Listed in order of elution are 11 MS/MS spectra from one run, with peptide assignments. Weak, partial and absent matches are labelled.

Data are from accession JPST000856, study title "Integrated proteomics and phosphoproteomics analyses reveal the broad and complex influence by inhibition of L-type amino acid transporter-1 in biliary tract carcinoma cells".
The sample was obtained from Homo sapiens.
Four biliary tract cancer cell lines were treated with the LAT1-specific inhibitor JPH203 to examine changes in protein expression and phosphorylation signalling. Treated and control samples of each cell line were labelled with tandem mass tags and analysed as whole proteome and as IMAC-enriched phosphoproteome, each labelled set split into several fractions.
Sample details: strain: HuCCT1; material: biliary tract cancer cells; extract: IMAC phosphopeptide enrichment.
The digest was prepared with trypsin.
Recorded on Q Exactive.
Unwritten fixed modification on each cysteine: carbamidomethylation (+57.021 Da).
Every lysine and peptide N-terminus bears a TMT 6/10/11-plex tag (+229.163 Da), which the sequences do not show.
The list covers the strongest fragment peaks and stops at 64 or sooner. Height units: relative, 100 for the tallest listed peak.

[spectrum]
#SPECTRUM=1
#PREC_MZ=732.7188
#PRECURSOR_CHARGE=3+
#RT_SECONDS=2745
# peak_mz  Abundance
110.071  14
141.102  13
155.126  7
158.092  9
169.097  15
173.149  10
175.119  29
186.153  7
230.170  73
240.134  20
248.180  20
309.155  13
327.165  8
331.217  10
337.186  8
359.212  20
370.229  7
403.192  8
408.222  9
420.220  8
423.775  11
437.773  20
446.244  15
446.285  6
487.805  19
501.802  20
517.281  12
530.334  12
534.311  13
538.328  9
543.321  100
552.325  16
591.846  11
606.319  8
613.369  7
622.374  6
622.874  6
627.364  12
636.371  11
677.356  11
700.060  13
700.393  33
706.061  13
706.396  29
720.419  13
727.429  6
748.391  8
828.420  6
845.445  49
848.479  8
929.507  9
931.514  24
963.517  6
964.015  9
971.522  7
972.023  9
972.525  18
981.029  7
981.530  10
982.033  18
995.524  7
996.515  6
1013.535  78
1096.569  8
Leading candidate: ESAKQT[+79.9663]PAPAASVTGSR
Est. probability: 0.99
Competing matches: none close
Peak labels:
141.102: int. PA-CO
158.092: y1-NH3
169.097: int. PA
175.119: y1
230.170: tag ion
240.134: int. APA
327.165: int. PAAS
331.217: a1
337.186: int. PAPA
359.212: b1
403.192: y4-NH3
408.222: int. PAPAA
420.220: y4
437.773: b4++
446.244: b2
501.802: b5++
517.281: b3
543.321: b6-H3PO4++
591.846: b7-H3PO4++
606.319: y6
627.364: b8-H3PO4++
677.356: y7
700.060: prec-H3PO4+++
748.391: y8
828.420: y9-NH3
845.445: y9
995.524: y11-H2O
996.515: y11-NH3
1013.535: y11
1096.569: y12-H3PO4

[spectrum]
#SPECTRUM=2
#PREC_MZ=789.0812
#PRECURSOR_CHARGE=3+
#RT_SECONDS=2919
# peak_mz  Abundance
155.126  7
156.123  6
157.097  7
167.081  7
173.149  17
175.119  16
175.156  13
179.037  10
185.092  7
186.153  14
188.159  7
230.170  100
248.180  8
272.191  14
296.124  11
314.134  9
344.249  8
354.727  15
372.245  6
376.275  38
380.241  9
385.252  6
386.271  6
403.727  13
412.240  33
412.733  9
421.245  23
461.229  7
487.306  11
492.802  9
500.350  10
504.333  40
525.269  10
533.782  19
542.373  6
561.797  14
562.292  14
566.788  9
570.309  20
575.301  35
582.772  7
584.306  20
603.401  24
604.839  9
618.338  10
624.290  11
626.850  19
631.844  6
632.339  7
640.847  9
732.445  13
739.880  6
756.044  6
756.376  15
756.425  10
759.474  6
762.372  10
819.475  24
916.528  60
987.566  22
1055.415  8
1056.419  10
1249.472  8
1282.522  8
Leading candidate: RRPS[+79.9663]DENTIAPSEVQK
Est. probability: 0.99
Competing matches: none close
Peak labels:
230.170: tag ion
296.124: int. PSE-H2O
314.134: int. PSE
354.727: b4-H3PO4++
376.275: y1
386.271: b1
412.240: b5-H3PO4++
461.229: b5++
487.306: y2-NH3
504.333: y2
533.782: b7-H3PO4++
542.373: b2
582.772: b7++
584.306: b8-H3PO4++
603.401: y3
624.290: b8-H2O++
640.847: b9-H3PO4++
732.445: y4
756.425: prec-H3PO4+++
819.475: y5
916.528: y6
987.566: y7

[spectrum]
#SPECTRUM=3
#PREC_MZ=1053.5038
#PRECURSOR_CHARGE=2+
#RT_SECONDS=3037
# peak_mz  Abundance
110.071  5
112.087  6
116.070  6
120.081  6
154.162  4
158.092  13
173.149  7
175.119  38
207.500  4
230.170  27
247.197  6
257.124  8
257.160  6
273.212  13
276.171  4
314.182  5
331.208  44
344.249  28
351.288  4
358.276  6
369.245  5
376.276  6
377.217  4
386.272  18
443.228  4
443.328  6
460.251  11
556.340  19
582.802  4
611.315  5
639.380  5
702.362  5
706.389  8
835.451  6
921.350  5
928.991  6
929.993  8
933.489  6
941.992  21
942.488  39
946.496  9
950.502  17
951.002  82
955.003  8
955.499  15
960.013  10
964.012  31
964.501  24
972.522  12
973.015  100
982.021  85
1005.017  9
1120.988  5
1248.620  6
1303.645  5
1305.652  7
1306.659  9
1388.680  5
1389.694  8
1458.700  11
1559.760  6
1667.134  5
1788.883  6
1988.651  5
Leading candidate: RTS[+79.9663]M[+15.9949]GGTQQQFVEGVR
Est. probability: 0.70
Competing matches: RT[+79.9663]SM[+15.9949]GGTQQQFVEGVR (0.25)
The doubt is over which residue is modified.
Peak labels for the leading candidate:
112.087: imm R-NH3
120.081: imm F
158.092: y1-NH3
175.119: y1
230.170: tag ion
257.160: y2-NH3
314.182: y3-NH3
331.208: y3
358.276: a1
386.272: b1
443.228: y4-NH3
460.251: y4
556.340: b3-H3PO4
706.389: y6
1248.620: y11
1305.652: y12
1306.659: y12 isotope

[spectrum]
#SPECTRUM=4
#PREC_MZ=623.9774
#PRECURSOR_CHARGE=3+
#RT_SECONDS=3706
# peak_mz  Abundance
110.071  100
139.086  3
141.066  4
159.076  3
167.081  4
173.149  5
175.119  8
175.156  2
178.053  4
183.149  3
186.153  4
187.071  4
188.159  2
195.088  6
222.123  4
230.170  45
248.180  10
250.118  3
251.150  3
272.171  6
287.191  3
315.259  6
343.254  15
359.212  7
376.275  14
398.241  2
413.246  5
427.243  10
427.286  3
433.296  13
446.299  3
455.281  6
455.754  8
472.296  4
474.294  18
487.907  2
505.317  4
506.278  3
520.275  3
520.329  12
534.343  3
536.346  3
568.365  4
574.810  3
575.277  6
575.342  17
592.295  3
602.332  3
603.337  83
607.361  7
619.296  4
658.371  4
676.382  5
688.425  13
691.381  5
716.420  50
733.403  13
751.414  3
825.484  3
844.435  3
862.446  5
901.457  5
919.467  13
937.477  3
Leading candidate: LMELHGEGS[+79.9663]SSGK
Est. probability: 0.90
Competing matches: LMELHGEGSS[+79.9663]SGK (0.05)
The doubt is over which residue is modified.
Peak labels for the leading candidate:
110.071: imm H
159.076: int. GE-CO
187.071: int. GE
195.088: int. HG
230.170: tag ion
251.150: int. LH
315.259: a1
343.254: b1
376.275: y1
427.243: b5++
433.296: y2
446.299: a2
455.754: b6++
474.294: b2
520.275: b7++
520.329: y3
575.342: a3
603.337: b3
607.361: y4
676.382: y5-H3PO4
688.425: a4
716.420: b4
733.403: y6-H3PO4
862.446: y7-H3PO4
919.467: y8-H3PO4

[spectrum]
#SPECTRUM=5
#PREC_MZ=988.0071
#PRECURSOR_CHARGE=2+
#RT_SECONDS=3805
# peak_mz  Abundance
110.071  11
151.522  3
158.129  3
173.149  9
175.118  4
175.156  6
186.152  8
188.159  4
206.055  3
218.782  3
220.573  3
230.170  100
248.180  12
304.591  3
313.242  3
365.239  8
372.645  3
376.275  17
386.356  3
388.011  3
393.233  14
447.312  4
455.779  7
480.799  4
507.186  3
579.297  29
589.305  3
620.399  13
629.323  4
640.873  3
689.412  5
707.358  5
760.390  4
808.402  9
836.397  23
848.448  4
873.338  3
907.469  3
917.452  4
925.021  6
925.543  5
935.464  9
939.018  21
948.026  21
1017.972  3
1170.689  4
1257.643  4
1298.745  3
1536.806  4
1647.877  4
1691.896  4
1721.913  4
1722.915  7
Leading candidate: YADQEVPRS[+79.9663]PFK
Est. probability: 0.99
Competing matches: none close
Peak labels:
230.170: tag ion
365.239: a1
376.275: y1
393.233: b1
579.297: b3
620.399: y3
629.323: b9-H3PO4++
689.412: y4-H3PO4
707.358: b4
808.402: a5
836.397: b5
907.469: a6
917.452: b6-H2O
935.464: b6
939.018: prec-H3PO4++
1170.689: y8-H3PO4
1257.643: b9-H3PO4
1298.745: y9-H3PO4

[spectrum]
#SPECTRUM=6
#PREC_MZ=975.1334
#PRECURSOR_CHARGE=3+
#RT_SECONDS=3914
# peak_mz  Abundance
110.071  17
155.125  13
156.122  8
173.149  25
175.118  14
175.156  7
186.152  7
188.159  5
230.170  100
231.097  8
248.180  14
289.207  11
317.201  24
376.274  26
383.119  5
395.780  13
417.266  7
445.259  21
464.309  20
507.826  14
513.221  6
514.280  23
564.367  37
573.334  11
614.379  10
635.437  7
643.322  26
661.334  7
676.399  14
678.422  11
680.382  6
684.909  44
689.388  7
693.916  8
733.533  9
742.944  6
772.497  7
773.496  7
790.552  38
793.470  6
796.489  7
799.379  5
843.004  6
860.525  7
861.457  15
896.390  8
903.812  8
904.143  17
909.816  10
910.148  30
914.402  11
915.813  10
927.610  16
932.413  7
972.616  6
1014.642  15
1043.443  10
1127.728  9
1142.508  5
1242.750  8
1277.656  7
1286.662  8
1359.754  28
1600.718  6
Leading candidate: SQSES[+79.9663]S[+79.9663]DEVTELDLSHGKK
Est. probability: 0.50
Competing matches: SQS[+79.9663]ESS[+79.9663]DEVTELDLSHGKK (0.15); SQS[+79.9663]ES[+79.9663]SDEVTELDLSHGKK (0.10); SQSESS[+79.9663]DEVT[+79.9663]ELDLSHGKK (0.10); none of these (0.15)
The doubt is over which residue is modified.
Peak labels for the leading candidate:
110.071: imm H
230.170: tag ion
231.097: int. TE
289.207: a1
317.201: b1
376.274: y1
395.780: y3++
417.266: a2
445.259: b2
464.309: y4++
507.826: y5++
514.280: b3-H2O
564.367: y6++
643.322: b4-H2O
661.334: b4
678.422: y8++
733.533: y2
742.944: y9++
790.552: y3
793.470: y10++
843.004: y11++
927.610: y4
1014.642: y5
1127.728: y6
1242.750: y7

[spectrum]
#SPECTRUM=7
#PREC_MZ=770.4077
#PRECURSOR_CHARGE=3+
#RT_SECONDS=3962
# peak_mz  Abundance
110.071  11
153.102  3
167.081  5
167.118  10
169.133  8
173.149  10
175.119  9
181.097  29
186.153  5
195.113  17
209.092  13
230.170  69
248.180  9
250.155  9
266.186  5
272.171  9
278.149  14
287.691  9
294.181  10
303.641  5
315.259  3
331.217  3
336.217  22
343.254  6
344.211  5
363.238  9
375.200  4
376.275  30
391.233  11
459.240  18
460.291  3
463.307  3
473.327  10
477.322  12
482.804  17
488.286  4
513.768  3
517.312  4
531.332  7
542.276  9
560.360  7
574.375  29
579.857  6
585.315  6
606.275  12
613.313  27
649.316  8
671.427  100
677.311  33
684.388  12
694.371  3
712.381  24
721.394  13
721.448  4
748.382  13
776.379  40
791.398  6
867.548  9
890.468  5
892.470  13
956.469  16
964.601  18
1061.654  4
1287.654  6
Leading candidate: NDM[+15.9949]AVPT[+79.9663]PPPPPVPPTK
Est. probability: 0.99
Competing matches: none close
Peak labels:
167.118: int. PP-CO
195.113: int. PP
230.170: tag ion
287.691: y3++
294.181: int. PPV
336.217: y4++
344.211: b1
376.275: y1
391.233: int. PPPV
459.240: b2
460.291: y2-NH3
477.322: y2
482.804: y7++
488.286: int. PPPPV
531.332: y8++
542.276: b3-CH4SO
574.375: y3
579.857: y9++
606.275: b3
613.313: b4-CH4SO
649.316: a4
671.427: y4
677.311: b4
712.381: b5-CH4SO
748.382: a5
776.379: b5
867.548: y6
956.469: b7-H3PO4
964.601: y7
1061.654: y8

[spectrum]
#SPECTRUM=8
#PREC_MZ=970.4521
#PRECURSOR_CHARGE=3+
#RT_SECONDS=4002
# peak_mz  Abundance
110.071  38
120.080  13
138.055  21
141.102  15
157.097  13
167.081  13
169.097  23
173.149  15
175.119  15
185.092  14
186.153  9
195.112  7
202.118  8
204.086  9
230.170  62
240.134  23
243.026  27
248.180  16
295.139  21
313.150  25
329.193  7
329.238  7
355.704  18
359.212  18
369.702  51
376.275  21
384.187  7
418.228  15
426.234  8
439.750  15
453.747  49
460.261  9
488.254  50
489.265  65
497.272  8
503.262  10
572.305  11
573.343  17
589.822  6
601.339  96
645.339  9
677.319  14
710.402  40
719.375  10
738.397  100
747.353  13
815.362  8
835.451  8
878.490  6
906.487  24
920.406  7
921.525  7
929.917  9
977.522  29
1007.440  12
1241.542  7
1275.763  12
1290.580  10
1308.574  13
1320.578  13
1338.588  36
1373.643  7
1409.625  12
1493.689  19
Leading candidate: EELHPAAPSQLAPSFSSSS[+79.9663]SSSSGPR
Est. probability: 0.40
Competing matches: EELHPAAPSQLAPSFSSS[+79.9663]SSSSSGPR (0.25); EELHPAAPSQLAPSFSS[+79.9663]SSSSSSGPR (0.20); EELHPAAPSQLAPSFS[+79.9663]SSSSSSSGPR (0.05)
The doubt is over which residue is modified.
Peak labels for the leading candidate:
110.071: imm H
120.080: imm F
141.102: int. PA-CO
157.097: int. PS-CO
167.081: int. PS-H2O
169.097: int. PA
175.119: y1
185.092: int. PS
230.170: tag ion
240.134: int. PAA
295.139: int. PSQ-H2O
313.150: int. PSQ
329.193: y3
359.212: b1
369.702: b4++
384.187: int. APSQ
418.228: b5++
426.234: int. PSQL
453.747: b6++
460.261: a2
488.254: b2
489.265: b7++
497.272: int. PSQLA
572.305: b9-H2O++
573.343: a3
601.339: b3
645.339: b10++
677.319: y7
710.402: a4
738.397: b4
835.451: b5
878.490: a6
906.487: b6
920.406: y10-H3PO4
977.522: b7
1007.440: y11-H3PO4
1241.542: y13-H3PO4
1338.588: y14-H3PO4
1409.625: y15-H3PO4

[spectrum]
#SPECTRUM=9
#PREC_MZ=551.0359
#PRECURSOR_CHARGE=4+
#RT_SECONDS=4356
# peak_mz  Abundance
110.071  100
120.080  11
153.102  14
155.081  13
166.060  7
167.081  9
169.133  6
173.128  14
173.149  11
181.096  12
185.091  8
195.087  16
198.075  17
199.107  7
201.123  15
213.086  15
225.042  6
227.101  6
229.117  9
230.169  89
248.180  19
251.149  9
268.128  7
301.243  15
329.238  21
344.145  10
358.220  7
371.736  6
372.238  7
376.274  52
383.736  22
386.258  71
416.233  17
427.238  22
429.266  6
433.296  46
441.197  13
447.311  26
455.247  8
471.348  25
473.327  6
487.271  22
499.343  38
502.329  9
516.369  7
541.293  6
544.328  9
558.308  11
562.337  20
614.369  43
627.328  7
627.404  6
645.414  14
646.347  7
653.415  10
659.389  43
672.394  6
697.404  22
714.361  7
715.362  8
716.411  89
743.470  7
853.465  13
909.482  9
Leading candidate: VGIDT[+79.9663]PDIDIHGPEGK
Est. probability: 0.99
Competing matches: none close
Peak labels:
110.071: imm H
155.081: int. GP
185.091: int. PD-CO
195.087: int. HG
199.107: int. PE-CO
201.123: int. ID-CO
213.086: int. PD
227.101: int. PE
229.117: int. ID
230.169: tag ion
251.149: int. IH
301.243: a1
329.238: b1
344.145: int. DID
376.274: y1
386.258: b2
427.238: y6++
433.296: y2
441.197: int. PDID
471.348: a3
499.343: b3
541.293: y8++
544.328: y3-H2O
562.337: y3
614.369: b4
646.347: y10-H2O++
659.389: y4
697.404: b5-H3PO4
716.411: y5
853.465: y6
909.482: b7-H3PO4

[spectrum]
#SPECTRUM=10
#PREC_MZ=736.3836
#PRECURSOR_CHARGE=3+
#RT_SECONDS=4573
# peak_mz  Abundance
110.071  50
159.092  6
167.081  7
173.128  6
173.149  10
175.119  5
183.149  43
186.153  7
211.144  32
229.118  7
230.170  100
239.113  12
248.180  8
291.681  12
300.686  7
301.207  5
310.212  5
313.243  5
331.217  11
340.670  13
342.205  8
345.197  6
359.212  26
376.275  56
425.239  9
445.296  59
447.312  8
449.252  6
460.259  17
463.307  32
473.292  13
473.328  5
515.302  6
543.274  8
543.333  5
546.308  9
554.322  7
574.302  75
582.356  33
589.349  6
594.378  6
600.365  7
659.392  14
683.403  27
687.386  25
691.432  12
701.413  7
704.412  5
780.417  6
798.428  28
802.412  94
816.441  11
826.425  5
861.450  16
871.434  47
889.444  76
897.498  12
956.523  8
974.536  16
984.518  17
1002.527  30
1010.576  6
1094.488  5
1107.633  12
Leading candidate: ETNLDSLPLVDTHS[+79.9663]K
Est. probability: 0.90
Competing matches: ETNLDSLPLVDT[+79.9663]HSK (0.10)
The doubt is over which residue is modified.
Peak labels for the leading candidate:
110.071: imm H
183.149: int. LP-CO
211.144: int. LP
229.118: int. LD
230.170: tag ion
239.113: int. TH
291.681: y3-H3PO4++
310.212: int. PLV
331.217: a1
340.670: y3++
342.205: y4-H3PO4++
359.212: b1
376.275: y1
425.239: int. PLVD
445.296: y2-H3PO4
449.252: y6-H3PO4++
460.259: b2
543.274: y2
546.308: a3
554.322: y8-H3PO4++
574.302: b3
582.356: y3-H3PO4
659.392: a4
683.403: y4-H3PO4
687.386: b4
798.428: y5-H3PO4
802.412: b5
861.450: a6
871.434: b6-H2O
889.444: b6
897.498: y6-H3PO4
974.536: a7
984.518: b7-H2O
1002.527: b7
1010.576: y7-H3PO4
1107.633: y8-H3PO4

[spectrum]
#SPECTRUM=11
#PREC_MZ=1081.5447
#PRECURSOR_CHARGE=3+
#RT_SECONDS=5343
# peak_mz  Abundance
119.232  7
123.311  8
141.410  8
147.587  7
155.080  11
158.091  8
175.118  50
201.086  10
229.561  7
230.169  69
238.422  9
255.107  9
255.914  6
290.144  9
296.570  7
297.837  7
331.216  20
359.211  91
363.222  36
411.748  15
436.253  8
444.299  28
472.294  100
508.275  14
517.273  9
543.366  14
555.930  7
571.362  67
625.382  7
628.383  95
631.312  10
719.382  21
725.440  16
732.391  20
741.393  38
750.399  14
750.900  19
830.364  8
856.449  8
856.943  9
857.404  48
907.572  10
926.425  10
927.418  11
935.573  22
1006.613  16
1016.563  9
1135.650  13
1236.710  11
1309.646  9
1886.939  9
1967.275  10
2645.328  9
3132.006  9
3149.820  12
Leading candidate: ELVGPPLAETVFT[+79.9663]PKTS[+79.9663]PENVQDR
Est. probability: 0.85
Competing matches: ELVGPPLAETVFTPKT[+79.9663]S[+79.9663]PENVQDR (0.05)
The doubt is over which residue is modified.
Peak labels for the leading candidate:
155.080: int. GP
158.091: y1-NH3
175.118: y1
201.086: int. AE
230.169: tag ion
290.144: y2
331.216: a1
359.211: b1
444.299: a2
472.294: b2
508.275: int. PPLAE
517.273: y4
543.366: a3
571.362: b3
628.383: b4
631.312: y5
725.440: b5
741.393: y11-H3PO4++
857.404: y7
907.572: a7
926.425: y8-H3PO4
935.573: b7
1006.613: b8
1135.650: b9